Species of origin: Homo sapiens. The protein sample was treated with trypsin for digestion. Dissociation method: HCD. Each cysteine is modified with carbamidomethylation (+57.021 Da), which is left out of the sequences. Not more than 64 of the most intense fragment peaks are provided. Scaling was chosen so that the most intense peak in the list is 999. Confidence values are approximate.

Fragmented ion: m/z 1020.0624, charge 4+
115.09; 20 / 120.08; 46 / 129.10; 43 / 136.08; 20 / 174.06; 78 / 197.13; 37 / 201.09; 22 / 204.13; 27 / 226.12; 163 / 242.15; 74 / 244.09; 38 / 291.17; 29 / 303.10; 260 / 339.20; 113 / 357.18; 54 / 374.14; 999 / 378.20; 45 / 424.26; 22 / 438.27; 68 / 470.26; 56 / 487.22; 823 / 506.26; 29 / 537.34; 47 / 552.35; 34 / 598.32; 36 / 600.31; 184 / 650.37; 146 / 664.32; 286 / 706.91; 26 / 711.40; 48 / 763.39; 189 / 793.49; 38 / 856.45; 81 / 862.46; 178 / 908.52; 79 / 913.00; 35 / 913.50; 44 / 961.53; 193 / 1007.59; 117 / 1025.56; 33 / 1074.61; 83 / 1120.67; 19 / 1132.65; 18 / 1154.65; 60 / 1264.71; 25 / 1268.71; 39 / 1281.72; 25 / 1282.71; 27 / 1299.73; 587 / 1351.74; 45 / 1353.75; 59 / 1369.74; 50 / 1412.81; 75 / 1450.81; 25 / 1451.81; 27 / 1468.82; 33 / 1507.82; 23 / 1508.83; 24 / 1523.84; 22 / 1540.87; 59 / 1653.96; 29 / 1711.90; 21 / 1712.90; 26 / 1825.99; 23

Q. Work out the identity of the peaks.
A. 204.13 = y2; 291.17 = y3; 378.20 = y4; 506.26 = y5; 664.32 = y7; 763.39 = y8; 862.46 = y9; 961.53 = y10; 1074.61 = y11; 1299.73 = y13; 650.37 = y13²⁺; 1412.81 = y14; 706.91 = y14²⁺; 1540.87 = y15; 1653.96 = y16; 174.06 = b1; 303.10 = b2; 374.14 = b3; 487.22 = b4; 600.31 = b5; 1507.82 = b13; 129.10 = y1-H2O; 1281.72 = y13-H2O; 1523.84 = y15-NH3; 1025.56 = b18-H2O²⁺; 197.13 = internal-PV; 201.09 = internal-EA; 226.12 = internal-PQ; 242.15 = internal-LQ; 244.09 = internal-QD; 339.20 = internal-QLP; 357.18 = internal-LQD; 424.26 = internal-PVIN; 438.27 = internal-PQIV; 470.26 = internal-DIIQ; 537.34 = internal-PQIVV; 552.35 = internal-PVINK; 120.08 = imm(F); 1282.71 = y13-H2O 13C; 1508.83 = b13 13C

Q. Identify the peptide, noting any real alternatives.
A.
1. (ac)-MEALIPVINKLQDVFNTVGADIIQLPQIVVVGTQSSGK 99%